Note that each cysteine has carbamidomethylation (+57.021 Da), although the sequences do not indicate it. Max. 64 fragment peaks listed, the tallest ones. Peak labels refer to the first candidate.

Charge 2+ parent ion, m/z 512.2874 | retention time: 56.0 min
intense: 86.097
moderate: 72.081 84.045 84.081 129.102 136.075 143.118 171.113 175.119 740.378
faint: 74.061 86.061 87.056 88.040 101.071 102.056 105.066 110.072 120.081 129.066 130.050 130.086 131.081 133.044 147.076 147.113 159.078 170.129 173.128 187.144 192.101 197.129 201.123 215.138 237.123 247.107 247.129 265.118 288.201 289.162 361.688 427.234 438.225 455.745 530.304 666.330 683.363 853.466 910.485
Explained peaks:
86.10	imm L/I
143.12	a2
740.38	y6
171.11	b2
175.12	y1
84.05	imm Q-NH3
110.07	imm H
427.23	y7²⁺
666.33	y5-NH3
101.07	imm Q
910.49	y8
530.30	y4
288.20	y2
853.47	y7
455.75	y8²⁺
683.36	y5
87.06	imm N
Best match: LGLGH[Oxidation]NQIR
Assignment confidence: fairly confident
Monoisotopic mass: 1022.5621 Da; Error: -1.8 ppm; Cleavages seen: 7 of 8; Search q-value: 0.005; Protein: Biglycan (BGN, P21810); Protein positions: 258-266; Taxon: Homo sapiens; Residues the ladder does not order: N6-Q7

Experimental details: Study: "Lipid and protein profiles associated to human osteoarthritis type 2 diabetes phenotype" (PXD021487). Species: Homo sapiens. Recorded for this sample: material: cartilage tissue; clinical group: osteoarthritis; extract: tryptic peptide digest. Cleavage enzyme: trypsin. Mass spectrometer: Q Exactive. Fragmentation method: HCD.